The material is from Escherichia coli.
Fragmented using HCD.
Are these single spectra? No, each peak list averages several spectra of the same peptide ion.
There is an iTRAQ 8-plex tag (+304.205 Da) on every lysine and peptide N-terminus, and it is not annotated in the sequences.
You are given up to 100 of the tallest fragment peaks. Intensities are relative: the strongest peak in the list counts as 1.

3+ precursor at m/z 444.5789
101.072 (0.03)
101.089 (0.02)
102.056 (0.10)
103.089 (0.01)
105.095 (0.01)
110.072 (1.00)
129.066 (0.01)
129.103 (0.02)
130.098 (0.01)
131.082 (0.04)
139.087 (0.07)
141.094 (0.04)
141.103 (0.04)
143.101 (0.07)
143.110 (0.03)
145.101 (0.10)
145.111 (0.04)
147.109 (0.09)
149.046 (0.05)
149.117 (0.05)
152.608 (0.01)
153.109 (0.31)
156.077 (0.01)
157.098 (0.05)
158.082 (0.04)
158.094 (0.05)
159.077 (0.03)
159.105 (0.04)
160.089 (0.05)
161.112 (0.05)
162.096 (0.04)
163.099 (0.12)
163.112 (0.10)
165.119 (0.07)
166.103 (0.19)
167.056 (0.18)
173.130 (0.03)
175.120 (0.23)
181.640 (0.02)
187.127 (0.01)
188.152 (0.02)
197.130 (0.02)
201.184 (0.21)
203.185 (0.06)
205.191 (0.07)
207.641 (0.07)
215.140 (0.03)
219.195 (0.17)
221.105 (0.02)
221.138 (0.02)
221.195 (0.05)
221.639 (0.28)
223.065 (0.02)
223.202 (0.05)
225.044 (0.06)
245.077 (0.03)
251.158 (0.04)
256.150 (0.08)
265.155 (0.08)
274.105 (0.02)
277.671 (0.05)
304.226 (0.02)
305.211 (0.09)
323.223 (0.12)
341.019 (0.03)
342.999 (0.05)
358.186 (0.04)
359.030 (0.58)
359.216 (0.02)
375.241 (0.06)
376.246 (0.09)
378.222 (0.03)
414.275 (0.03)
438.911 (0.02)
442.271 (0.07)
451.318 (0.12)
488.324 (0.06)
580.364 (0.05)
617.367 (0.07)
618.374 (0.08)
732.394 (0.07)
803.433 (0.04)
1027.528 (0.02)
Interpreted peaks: y1+ +R at 175.120; y3+ +TV at 375.241; y4+ +I at 488.324; y5+ +E at 617.367; y6+ +D at 732.394; y7+ +A at 803.433; b1+ +H at 442.271; b1++ at 221.639; b2++ +S at 265.155; b4++ +AD at 358.186; y1-NH3+ at 158.094; b2-H2O++ at 256.150; a1+ at 414.275; precursor-NH3+++ at 438.911; int. SAD at 274.105; immonium E at 102.056; immonium H at 110.072; whole tag at 305.211
Best hit: HSADEITVR - confident, 99%
Mods: only the fixed ones
Chemical formula: C49[13C]7H94N17[15N]O19
Bond coverage: 7 of 8
From protein: FMN-dependent NADH:quinone oxidoreductase (azoR, P41407)
Residues whose order the peaks leave open: T7-V8